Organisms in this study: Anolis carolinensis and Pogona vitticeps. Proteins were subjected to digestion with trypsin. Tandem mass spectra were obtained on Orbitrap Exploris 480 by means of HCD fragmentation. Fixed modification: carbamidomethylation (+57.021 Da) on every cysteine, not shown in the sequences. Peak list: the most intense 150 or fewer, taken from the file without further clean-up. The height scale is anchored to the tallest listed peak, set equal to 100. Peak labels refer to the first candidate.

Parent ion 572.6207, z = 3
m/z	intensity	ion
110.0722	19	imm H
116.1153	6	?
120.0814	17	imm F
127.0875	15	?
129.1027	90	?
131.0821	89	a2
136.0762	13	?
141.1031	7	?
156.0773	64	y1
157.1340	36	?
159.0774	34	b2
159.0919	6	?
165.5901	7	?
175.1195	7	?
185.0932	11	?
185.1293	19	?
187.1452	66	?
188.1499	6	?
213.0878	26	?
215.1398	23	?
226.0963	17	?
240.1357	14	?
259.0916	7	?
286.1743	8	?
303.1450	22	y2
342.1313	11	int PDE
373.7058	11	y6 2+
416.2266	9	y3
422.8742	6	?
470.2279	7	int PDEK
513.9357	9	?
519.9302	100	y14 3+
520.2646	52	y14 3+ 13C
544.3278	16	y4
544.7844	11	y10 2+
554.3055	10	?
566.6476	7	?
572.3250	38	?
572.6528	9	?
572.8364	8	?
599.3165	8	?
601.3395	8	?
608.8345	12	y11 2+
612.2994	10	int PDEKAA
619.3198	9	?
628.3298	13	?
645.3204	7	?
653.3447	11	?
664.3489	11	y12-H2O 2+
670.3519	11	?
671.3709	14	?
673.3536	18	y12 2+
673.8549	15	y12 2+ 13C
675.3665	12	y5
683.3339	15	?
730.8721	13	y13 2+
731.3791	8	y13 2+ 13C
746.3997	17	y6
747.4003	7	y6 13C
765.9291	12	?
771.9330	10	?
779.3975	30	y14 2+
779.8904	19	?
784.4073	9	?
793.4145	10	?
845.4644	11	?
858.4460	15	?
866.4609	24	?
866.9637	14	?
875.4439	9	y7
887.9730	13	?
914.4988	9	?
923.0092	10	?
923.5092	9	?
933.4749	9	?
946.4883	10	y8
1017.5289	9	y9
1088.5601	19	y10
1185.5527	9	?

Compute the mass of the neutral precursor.
A neutral mass of 1714.840 Da follows from (m/z − 1.00728) × 3.

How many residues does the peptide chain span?
It contains 16 residues.

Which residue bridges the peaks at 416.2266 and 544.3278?
Delta = 128.1012; match: lysine (K) (residue mass 128.0950).

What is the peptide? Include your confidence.
#1 SAPDEKAAAEAMKIFH (near certain)